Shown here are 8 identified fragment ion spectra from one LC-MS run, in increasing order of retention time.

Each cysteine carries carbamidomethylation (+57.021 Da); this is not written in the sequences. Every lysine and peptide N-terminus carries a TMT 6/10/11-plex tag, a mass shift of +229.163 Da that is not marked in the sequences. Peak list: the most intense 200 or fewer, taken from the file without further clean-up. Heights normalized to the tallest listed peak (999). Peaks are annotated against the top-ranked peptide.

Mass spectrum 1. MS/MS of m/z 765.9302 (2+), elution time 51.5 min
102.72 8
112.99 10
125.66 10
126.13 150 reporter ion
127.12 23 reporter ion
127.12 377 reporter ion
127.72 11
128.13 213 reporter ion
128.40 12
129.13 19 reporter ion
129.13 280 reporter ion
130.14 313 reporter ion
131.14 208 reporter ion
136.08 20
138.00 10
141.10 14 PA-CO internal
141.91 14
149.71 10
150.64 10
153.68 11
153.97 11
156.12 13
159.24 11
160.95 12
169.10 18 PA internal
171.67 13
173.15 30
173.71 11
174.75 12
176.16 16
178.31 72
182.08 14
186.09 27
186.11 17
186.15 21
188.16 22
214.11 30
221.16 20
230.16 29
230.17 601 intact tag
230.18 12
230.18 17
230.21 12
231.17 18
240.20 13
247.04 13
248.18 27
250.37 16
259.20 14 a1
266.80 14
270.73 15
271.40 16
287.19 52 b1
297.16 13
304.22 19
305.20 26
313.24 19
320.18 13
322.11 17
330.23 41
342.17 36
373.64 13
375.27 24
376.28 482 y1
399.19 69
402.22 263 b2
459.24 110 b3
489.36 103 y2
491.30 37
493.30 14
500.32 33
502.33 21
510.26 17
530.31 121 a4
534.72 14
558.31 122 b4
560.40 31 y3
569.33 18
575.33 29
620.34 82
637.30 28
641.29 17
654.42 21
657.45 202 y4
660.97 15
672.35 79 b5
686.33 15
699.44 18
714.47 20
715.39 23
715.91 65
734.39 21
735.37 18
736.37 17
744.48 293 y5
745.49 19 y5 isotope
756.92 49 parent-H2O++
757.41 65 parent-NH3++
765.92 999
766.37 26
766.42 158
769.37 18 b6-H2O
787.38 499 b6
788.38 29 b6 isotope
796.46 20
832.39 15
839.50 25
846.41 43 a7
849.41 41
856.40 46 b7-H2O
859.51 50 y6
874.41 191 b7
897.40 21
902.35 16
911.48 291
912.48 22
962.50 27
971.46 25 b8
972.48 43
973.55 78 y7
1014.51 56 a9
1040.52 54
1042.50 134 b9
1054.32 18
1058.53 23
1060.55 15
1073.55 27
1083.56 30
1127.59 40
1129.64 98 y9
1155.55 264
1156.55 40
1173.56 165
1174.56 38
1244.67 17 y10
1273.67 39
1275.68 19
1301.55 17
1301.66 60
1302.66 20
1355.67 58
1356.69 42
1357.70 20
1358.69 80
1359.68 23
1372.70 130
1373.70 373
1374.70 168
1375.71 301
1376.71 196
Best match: GDGVNDSPALK (99%)
Modified residues: only the fixed ones
Explained intensity: 50%
Bond coverage: 10 of 10
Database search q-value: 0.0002
Cleavage: one end was not made by the enzyme

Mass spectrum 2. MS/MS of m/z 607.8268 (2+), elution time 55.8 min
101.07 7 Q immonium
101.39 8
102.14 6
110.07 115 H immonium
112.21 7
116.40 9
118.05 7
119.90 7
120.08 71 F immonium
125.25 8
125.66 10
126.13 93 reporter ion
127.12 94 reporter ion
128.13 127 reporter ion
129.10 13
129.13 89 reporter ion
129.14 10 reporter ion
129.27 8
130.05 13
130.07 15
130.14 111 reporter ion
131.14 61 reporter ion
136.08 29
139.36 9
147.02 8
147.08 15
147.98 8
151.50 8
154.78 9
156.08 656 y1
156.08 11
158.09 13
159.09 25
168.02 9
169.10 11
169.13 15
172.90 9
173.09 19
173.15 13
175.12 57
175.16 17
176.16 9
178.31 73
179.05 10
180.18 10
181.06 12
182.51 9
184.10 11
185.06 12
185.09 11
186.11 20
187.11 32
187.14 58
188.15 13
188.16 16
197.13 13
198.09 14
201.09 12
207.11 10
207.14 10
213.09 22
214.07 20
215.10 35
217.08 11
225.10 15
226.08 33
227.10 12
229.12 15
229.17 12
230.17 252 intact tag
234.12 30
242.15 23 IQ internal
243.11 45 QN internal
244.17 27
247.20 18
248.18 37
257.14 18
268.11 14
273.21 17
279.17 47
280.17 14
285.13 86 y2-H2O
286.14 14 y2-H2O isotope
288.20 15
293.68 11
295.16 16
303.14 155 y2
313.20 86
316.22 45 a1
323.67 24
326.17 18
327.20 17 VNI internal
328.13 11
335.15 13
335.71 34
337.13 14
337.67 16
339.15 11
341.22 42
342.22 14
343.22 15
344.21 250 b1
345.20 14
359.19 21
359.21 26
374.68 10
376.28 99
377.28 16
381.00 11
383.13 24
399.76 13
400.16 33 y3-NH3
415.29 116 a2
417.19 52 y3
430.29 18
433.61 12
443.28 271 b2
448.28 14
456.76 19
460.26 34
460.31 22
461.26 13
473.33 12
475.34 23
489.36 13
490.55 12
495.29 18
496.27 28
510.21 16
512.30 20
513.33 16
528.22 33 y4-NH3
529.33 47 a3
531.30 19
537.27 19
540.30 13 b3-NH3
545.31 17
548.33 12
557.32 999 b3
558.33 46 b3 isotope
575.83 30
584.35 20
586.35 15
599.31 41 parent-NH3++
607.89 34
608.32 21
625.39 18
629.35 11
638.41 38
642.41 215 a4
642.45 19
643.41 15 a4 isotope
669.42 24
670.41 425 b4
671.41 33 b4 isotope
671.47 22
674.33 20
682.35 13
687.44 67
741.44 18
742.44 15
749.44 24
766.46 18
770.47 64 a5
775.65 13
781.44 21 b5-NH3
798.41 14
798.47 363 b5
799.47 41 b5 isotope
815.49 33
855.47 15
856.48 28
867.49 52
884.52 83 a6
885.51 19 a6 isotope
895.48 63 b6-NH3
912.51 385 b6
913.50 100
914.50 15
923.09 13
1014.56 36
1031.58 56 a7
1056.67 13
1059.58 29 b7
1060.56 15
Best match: NVNIQNFH (99%)
Modified residues: only the fixed ones
Explained intensity: 67%
Bond coverage: 7 of 7
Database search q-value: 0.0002
Cleavage: one end was not made by the enzyme

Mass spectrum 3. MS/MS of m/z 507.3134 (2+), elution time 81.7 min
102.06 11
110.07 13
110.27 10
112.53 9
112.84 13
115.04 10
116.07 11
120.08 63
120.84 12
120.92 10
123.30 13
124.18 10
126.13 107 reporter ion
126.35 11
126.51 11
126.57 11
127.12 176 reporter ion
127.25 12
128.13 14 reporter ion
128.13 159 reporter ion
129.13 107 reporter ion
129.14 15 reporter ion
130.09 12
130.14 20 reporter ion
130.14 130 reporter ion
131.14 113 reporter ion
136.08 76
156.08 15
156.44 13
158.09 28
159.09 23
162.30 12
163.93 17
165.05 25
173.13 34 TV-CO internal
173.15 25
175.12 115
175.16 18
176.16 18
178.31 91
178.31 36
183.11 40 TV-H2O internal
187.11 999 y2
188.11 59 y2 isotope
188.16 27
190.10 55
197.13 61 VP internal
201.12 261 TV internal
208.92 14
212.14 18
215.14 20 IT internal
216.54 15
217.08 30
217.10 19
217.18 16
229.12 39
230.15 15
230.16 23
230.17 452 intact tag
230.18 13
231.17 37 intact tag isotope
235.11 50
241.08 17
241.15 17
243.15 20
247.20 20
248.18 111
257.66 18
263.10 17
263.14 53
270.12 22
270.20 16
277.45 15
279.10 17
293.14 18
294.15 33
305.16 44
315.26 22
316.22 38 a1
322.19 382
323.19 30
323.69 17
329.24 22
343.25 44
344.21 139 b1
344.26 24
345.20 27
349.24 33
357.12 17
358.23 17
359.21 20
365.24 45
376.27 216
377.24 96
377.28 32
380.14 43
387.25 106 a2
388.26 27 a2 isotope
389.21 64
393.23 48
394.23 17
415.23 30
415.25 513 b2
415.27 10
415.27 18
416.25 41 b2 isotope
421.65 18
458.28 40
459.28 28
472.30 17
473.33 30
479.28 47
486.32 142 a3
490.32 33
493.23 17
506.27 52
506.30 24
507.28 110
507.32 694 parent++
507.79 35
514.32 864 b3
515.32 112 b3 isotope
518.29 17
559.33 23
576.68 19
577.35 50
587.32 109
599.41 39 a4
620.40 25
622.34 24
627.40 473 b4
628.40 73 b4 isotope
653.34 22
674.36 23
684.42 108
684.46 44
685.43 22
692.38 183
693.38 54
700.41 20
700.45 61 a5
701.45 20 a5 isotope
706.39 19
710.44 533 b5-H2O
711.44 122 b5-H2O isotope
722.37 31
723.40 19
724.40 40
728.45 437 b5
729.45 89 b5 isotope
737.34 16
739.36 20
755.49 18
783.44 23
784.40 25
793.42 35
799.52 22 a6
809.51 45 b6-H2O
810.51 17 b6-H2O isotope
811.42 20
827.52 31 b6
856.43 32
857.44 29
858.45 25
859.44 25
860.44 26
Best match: NAVITVPA (95%)
Modified residues: only the fixed ones
Explained intensity: 63%
Bond coverage: 6 of 7
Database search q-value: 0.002
Cleavage: one end was not made by the enzyme

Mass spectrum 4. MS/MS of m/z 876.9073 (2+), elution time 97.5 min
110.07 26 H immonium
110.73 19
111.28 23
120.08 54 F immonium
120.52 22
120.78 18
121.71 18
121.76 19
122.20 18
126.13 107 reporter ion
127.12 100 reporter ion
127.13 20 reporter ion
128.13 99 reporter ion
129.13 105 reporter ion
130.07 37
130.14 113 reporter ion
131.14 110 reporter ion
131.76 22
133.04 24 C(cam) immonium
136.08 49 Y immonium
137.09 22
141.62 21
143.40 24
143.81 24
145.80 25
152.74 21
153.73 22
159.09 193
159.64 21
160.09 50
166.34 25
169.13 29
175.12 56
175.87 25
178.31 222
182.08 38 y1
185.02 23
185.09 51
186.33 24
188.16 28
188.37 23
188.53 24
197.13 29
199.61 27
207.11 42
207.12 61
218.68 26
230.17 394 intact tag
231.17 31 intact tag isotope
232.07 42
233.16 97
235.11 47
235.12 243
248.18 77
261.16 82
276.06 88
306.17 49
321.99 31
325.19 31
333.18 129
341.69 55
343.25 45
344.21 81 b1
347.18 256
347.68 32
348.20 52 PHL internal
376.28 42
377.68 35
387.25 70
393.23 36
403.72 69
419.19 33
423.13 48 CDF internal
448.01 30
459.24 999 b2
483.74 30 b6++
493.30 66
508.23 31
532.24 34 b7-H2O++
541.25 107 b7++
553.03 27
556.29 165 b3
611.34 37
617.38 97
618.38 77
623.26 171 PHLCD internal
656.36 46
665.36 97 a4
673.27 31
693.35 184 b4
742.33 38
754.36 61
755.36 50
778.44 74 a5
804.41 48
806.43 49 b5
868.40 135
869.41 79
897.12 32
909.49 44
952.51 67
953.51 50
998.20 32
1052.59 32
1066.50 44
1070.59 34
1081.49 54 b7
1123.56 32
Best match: NDPHLCDFIETY (99%)
Modified residues: only the fixed ones
Explained intensity: 45%
Bond coverage: 8 of 11
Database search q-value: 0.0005
Protein: Ferritin heavy chain (Fth1, P09528)
Cleavage: one end was not made by the enzyme

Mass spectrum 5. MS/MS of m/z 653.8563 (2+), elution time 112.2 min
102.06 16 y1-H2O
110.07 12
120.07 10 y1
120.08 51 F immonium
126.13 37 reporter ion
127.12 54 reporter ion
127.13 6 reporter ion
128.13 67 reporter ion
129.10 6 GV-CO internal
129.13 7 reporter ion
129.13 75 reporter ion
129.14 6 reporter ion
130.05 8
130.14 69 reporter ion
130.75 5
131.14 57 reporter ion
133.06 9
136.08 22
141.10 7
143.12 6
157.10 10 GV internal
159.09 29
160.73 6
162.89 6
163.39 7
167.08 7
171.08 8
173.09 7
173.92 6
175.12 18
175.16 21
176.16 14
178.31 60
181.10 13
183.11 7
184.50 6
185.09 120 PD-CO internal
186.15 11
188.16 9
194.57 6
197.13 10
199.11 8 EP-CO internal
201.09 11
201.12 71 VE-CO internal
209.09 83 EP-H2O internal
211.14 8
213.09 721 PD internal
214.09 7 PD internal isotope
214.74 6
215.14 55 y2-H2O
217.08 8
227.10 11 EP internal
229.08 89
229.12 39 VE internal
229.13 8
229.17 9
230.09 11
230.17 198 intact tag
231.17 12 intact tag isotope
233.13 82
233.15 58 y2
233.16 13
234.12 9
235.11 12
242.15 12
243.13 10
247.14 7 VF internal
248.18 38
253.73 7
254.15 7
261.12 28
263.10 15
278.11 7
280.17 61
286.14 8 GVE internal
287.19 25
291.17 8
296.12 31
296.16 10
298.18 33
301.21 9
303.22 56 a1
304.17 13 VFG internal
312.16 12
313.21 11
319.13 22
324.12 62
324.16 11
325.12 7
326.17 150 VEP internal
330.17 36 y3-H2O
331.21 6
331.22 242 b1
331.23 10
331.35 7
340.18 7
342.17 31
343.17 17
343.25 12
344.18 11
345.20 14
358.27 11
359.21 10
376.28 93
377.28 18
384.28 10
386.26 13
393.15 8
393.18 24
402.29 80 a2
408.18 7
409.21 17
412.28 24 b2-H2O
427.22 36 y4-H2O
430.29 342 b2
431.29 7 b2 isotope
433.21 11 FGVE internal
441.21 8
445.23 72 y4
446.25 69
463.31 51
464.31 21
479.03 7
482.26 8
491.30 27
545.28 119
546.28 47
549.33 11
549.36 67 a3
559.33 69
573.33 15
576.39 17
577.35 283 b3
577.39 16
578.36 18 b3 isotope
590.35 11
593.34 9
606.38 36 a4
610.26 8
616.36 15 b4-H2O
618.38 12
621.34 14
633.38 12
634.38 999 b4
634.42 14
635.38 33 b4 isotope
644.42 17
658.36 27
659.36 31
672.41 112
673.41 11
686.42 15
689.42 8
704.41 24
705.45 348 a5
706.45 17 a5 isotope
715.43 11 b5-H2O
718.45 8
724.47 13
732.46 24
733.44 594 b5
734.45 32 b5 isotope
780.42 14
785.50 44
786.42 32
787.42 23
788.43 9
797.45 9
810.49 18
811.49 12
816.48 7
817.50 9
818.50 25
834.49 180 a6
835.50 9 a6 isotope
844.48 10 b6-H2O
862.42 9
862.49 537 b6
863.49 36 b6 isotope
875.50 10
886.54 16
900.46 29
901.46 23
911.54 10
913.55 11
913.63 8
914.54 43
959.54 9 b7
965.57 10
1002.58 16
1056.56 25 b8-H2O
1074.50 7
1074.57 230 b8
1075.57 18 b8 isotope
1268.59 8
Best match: TVFGVEPDLT (99%)
Modified residues: only the fixed ones
Explained intensity: 71%
Bond coverage: 9 of 9
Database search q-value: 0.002
Protein: Cytosolic non-specific dipeptidase (Cndp2, Q9D1A2)
Cleavage: one end was not made by the enzyme

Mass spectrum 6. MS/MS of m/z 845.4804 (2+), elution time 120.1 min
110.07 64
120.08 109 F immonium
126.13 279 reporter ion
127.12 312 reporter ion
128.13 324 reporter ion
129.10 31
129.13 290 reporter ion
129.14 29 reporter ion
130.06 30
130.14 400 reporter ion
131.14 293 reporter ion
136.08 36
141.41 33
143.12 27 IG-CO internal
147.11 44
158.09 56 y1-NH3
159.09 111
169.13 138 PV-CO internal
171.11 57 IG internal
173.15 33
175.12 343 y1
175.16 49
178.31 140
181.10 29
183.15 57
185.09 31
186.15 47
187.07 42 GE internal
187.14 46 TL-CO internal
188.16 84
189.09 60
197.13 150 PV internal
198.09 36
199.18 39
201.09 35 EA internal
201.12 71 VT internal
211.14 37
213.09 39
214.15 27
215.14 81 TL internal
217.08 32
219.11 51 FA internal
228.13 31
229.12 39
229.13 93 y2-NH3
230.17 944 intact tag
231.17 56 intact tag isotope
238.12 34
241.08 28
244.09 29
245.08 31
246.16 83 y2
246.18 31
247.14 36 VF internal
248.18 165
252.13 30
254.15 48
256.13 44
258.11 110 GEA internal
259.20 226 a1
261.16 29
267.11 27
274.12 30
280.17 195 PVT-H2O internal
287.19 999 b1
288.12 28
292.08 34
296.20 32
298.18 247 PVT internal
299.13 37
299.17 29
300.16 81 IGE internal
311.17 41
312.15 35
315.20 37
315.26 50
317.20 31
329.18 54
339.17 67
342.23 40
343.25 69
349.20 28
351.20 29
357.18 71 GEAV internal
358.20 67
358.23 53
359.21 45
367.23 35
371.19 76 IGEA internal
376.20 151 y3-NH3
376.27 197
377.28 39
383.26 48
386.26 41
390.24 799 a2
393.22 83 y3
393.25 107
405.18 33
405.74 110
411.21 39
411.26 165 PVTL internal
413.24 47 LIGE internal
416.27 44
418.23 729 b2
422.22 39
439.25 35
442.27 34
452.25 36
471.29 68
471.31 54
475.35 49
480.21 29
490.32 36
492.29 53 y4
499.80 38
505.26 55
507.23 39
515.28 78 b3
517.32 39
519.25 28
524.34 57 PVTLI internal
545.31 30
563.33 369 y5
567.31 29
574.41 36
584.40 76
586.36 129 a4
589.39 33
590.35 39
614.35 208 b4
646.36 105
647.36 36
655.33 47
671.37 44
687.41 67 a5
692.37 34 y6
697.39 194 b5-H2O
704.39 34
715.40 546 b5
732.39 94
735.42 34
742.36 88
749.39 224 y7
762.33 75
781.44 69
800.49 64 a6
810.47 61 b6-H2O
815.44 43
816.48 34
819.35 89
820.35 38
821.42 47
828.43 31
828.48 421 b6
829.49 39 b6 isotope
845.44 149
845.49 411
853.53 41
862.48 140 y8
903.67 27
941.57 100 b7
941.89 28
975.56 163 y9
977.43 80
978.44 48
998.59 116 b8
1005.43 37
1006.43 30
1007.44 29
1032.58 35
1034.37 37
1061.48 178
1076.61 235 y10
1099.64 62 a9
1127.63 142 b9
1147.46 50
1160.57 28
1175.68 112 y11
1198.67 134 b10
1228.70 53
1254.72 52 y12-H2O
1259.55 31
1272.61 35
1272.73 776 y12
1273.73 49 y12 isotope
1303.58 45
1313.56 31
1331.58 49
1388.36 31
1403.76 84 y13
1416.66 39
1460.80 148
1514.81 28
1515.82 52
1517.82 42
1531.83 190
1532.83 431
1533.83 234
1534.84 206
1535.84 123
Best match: GMPVTLIGEAVFAR (99%)
Modified residues: only the fixed ones
Explained intensity: 62%
Bond coverage: 13 of 13
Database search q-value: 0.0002
Protein: 6-phosphogluconate dehydrogenase, decarboxylating (Pgd, Q9DCD0)
Cleavage: one end was not made by the enzyme

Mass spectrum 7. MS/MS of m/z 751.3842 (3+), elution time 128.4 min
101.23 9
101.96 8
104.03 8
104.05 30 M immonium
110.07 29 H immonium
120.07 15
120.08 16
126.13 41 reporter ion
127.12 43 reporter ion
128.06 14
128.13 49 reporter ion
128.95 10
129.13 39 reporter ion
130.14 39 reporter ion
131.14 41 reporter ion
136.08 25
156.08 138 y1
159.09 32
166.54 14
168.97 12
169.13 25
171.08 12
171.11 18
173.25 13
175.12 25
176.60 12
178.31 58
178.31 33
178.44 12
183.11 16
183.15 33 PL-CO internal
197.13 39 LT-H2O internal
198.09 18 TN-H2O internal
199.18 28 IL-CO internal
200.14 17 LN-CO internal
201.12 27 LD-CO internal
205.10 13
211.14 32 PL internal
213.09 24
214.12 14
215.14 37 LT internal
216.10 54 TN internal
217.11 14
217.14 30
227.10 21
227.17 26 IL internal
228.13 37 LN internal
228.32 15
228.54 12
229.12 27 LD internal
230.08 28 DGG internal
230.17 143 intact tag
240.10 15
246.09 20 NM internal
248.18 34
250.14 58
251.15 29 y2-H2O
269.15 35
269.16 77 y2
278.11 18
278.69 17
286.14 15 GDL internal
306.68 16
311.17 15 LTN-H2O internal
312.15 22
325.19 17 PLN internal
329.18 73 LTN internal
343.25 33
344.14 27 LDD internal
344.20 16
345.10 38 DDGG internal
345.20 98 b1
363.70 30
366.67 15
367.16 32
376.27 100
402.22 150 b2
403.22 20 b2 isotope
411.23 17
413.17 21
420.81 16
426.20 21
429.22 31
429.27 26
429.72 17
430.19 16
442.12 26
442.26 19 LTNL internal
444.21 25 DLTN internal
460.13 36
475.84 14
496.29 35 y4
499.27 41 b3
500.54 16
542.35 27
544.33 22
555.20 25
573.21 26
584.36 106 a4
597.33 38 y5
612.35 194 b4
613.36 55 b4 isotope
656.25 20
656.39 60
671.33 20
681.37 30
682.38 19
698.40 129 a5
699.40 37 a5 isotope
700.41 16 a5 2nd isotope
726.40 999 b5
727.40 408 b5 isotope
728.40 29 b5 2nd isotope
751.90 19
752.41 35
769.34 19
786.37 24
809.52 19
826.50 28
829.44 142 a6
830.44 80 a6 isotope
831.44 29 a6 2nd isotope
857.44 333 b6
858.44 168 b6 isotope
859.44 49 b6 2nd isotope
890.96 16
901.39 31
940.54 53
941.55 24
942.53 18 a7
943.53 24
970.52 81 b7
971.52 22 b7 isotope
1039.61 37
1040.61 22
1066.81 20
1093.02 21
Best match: DGPLNMILDDGGDLTNLIH (99%)
Modified residues: only the fixed ones
Explained intensity: 71%
Bond coverage: 11 of 18
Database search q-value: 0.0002
Cleavage: one end was not made by the enzyme

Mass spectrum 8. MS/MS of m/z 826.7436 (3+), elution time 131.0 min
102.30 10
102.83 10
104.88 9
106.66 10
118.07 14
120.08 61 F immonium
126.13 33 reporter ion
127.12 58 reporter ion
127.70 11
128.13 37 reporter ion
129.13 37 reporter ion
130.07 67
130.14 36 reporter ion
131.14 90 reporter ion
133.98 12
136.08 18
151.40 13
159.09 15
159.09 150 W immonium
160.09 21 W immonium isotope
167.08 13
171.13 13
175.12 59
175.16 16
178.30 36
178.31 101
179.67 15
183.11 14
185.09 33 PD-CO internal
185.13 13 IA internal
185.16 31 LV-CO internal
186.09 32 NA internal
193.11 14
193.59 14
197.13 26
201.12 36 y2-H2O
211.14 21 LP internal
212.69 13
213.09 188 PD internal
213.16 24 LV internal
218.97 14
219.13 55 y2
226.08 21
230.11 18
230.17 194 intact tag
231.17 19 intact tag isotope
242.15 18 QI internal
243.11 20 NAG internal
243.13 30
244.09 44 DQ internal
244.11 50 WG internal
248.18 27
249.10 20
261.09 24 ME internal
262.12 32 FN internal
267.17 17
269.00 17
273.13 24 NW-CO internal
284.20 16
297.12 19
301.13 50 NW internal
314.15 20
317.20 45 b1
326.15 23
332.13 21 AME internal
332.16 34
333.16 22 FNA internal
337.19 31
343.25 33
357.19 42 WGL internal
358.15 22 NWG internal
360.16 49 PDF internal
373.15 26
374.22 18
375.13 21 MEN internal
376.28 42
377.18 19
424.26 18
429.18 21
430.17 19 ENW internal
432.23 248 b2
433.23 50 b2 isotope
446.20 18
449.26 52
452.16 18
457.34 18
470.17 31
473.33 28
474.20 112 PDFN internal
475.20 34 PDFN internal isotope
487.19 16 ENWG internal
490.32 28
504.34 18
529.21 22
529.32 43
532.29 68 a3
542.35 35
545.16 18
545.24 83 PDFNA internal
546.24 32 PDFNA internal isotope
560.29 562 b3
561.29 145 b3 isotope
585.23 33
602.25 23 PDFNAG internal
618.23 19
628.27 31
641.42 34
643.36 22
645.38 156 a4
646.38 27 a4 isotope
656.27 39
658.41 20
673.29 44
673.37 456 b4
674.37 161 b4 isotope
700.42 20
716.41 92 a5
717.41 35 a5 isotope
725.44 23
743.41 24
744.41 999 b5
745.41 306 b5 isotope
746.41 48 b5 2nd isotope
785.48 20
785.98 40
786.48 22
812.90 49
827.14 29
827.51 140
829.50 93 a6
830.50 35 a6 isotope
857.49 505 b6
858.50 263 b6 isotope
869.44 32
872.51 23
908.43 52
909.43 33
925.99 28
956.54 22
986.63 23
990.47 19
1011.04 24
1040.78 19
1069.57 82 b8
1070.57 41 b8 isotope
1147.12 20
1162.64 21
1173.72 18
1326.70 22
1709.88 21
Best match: SDQIALPDFNAGAMENWGLVT (90%)
Modified residues: only the fixed ones
Explained intensity: 73%
Bond coverage: 8 of 20
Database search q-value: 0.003
Protein: Aminopeptidase N (Anpep, P97449)
Cleavage: one end was not made by the enzyme

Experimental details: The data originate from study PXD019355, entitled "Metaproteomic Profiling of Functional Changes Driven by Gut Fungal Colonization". The specimen is from Mus musculus. Jejunal tissue lysed by bead-beating, trypsin digested, TMT 6-plex labelled, C18 nanoLC 120 min gradient, Orbitrap Fusion Lumos with MS2 and MS3 (SPS) acquisition. Experimental condition: material: jejunal tissue. Digestion of the proteins employed trypsin. MS2 spectra: HCD, acquired on Orbitrap Fusion Lumos.